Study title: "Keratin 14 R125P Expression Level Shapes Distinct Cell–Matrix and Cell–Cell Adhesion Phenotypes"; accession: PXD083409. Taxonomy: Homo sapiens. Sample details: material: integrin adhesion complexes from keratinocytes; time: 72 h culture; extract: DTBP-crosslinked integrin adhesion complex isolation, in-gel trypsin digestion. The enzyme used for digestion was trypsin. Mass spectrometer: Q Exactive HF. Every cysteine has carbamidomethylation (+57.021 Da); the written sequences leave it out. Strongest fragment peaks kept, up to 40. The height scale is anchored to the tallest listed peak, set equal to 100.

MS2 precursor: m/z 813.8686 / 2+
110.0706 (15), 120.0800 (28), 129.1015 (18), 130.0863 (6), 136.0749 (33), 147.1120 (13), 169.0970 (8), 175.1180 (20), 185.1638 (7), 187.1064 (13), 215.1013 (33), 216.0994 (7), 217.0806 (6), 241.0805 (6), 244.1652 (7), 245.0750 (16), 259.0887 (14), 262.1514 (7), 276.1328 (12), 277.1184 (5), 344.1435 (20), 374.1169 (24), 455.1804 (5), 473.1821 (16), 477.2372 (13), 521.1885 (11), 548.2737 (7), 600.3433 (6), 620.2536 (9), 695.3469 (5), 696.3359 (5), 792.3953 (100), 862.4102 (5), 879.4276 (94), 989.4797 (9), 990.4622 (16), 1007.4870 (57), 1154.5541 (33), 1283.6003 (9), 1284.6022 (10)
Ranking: {"VDEEFQSPFASQSR": 0.90}
Mass error: -5.8 ppm; Share of listed intensity explained: 81%; Bonds covered: 11 of 13; Source protein: Neuromedin-U (NMU, P48645); Residues: 144-157; Organism: Homo sapiens
Peaks accounted for: {"Imm-F": 120.0800, "y1": 175.1180, "a2": 187.1064, "b2": 215.1013, "internal-DE-CO": 217.0806, "internal-EE-H2O": 241.0805, "internal-DE": 245.0750, "internal-EE": 259.0887, "y2": 262.1514, "internal-FQ": 276.1328, "internal-EF": 277.1184, "b3": 344.1435, "internal-DEE": 374.1169, "b4": 473.1821, "y4": 477.2372, "internal-DEEF": 521.1885, "y5": 548.2737, "b5": 620.2536, "y6": 695.3469, "y7": 792.3953, "y8": 879.4276, "y9-H2O": 989.4797, "y9-NH3": 990.4622, "y9": 1007.4870, "y10": 1154.5541, "y11": 1283.6003, "y11 13C": 1284.6022}